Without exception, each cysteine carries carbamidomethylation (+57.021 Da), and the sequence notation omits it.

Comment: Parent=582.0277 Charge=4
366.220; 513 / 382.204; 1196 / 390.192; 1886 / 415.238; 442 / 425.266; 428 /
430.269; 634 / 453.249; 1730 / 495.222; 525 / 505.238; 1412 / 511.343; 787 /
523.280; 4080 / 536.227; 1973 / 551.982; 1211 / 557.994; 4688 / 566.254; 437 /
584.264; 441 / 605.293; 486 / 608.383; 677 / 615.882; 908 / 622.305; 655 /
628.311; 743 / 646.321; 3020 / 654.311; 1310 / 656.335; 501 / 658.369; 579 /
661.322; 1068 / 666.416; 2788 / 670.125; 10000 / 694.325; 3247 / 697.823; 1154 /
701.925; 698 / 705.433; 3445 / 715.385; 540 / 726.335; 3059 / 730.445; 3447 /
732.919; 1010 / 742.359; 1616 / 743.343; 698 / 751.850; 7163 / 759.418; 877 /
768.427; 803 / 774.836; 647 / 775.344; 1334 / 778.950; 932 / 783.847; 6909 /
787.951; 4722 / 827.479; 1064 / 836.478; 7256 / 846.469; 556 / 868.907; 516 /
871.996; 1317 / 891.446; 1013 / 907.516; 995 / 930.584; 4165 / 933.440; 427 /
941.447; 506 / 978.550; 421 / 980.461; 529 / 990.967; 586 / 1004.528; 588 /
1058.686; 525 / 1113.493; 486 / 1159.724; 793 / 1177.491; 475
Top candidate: TDKPFGIN[Deamidated]GSM[Oxidation]DLRDGVDASGR
Posterior probability: 90%
Modified residues: deamidation on N8 and oxidation on M11; Elemental formula: C95H153N29O37S; Calculated mass: 2324.0703 Da; Mass error: +4.9 ppm; Share of listed intensity explained: 32%; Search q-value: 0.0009; Measured neutral mass: 2324.082 Da; Order not shown by the fragments: T1-K3, P4-F5, M11-D12, L13-D15, G16-V17, D18-R22
Labelled peaks:
- y15-CH4SO++, 751.850
- y15++, 783.847
- y10++, 523.280
- y14++, 726.335
- b6, 646.321
- y5, 505.238
- y15-NH3++, 775.344
- y12++, 654.311
- y13++, 697.823
- y7, 661.322
- b7, 759.418
- b6-H2O, 628.311
- y12-CH4SO++, 622.305
- y15-H2O++, 774.836
- y19++, 990.967
- y17++, 868.907
- PFGI internal, 415.238
- y18-H2O++, 933.440

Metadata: The specimen is from Arabidopsis thaliana. The sample was digested using trypsin. Spectra from Q Exactive.